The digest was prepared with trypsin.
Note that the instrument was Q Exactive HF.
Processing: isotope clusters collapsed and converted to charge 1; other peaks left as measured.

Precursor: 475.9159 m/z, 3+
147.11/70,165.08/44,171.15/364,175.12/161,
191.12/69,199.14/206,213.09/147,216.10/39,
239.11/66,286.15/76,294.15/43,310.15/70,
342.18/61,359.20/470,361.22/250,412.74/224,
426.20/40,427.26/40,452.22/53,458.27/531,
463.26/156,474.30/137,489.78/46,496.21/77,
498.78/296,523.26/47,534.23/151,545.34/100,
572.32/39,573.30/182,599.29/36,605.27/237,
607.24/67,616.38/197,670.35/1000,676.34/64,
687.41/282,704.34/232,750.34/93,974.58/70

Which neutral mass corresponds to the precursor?
1424.726 Da, found by subtracting 1.00728 from the m/z and multiplying the difference by 3.

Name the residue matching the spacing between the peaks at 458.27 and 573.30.
The separation is 115.03, consistent with aspartate (D) at residue mass 115.03.

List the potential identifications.
1. VVIDNTNPDVPSR | 99%

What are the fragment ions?
mz,ion
670.35,y6
458.27,y4
359.20,y3
171.15,a2
199.14,b2
573.30,y5
175.12,y1
213.09,int PD
342.18,y3-NH3
426.20,int NPDV
427.26,b4
216.10,int NT